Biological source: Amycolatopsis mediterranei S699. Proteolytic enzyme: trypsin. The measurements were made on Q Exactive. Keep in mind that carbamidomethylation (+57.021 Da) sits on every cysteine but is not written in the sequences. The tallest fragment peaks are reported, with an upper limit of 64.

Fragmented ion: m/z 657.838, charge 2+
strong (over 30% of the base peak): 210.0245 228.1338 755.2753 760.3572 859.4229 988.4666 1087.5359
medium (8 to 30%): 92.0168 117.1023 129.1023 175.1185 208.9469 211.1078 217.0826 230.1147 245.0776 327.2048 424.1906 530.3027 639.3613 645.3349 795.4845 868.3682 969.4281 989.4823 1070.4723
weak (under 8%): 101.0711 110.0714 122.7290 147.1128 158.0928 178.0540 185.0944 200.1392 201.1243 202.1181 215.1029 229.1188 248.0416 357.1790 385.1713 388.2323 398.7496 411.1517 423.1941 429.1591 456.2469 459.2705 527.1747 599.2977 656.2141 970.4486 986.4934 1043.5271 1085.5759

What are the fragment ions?
| m/z | ion |
|---|---|
| 175.1185 | y1 |
| 388.2323 | y4 |
| 459.2705 | y5 |
| 530.3027 | y6 |
| 645.3349 | y7 |
| 760.3572 | y8 |
| 859.4229 | y9 |
| 988.4666 | y10 |
| 1087.5359 | y11 |
| 228.1338 | b2 |
| 327.2048 | b3 |
| 456.2469 | b4 |
| 158.0928 | y1-NH3 |
| 970.4486 | y10-H2O |
| 599.2977 | y12-H2O 2+ |
| 211.1078 | b2-NH3 |
| 200.1392 | a2 |
| 201.1243 | internal VE-CO |
| 215.1029 | internal VD |
| 229.1188 | internal VE |
| 357.1790 | internal QVE |
| 101.0711 | imm(Q) |

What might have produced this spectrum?
VQVEVDDAAAAAR (very high)